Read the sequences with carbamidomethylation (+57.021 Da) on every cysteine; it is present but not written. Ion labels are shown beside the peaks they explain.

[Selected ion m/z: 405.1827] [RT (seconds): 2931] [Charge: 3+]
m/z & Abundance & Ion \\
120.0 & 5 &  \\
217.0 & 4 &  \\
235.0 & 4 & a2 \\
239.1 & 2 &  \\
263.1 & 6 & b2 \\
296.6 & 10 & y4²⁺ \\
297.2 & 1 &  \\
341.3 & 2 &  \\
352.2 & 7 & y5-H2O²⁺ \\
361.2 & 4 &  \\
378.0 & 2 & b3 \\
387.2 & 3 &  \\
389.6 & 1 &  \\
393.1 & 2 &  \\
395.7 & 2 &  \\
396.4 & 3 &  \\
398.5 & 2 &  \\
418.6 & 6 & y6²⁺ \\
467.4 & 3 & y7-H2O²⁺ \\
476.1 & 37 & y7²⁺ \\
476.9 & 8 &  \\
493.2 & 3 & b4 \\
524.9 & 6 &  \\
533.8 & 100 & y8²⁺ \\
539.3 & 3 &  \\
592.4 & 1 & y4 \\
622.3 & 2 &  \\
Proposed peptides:
1. FDDDEDK[Label:13C(6)15N(2)]WK[Label:13C(6)15N(2)], probability 99%
Modified residues: a heavy SILAC label on K7 and a heavy SILAC label on K9; Calculated monoisotopic mass: 1212.5270 Da; Mass error: -0.6 ppm; Explained intensity: 79%; Backbone bonds with an ion: 5 of 8; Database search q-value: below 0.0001; Protein: Putative phosphoesterase NWMN_0885 (NWMN_0885, A6QFM5); Location: 153-161; Measured neutral mass: 1212.526 Da; Order taken from the database: D6-K9

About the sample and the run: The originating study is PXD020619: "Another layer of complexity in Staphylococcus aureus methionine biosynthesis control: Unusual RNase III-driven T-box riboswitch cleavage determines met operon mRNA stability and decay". Derived from Staphylococcus aureus subsp. aureus str. Newman. Digestion was done with trypsin. MS2 fragmentation method: CID. Fragment masses are of low resolution, good to about 0.5 m/z.